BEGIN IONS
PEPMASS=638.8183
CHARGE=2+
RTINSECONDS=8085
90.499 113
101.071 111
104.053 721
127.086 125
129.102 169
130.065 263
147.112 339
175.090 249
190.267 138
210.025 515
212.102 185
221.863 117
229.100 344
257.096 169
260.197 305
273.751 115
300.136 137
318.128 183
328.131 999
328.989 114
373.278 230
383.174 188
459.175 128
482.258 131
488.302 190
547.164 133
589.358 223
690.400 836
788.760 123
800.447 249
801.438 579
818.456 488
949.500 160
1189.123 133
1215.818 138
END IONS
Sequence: C[Pyro-carbamidomethyl]IAMQTTDLLK
Chance of being right: 75%
Close rivals: other (25%)
Observed mass: 1275.622 Da
Annotated peaks: 147.112 y1+, 260.197 y2+, 373.278 y3+, 488.302 y4+, 589.358 y5+, 690.400 y6+, 818.456 y7+, 949.500 y8+, 257.096 b2+, 328.131 b3+, 459.175 b4+, 129.102 y1-H2O+, 800.447 y7-H2O+, 801.438 y7-NH3+, 229.100 a2+, 300.136 a3+, 318.128 int. TTD, 101.071 immonium Q, 104.053 immonium M

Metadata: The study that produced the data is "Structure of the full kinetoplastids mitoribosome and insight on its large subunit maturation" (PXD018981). Species listed for the study: Leishmania tarentolae and Trypanosoma cruzi cruzi. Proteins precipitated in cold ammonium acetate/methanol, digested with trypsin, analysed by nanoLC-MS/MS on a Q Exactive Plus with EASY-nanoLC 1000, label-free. Proteins were proteolysed with trypsin.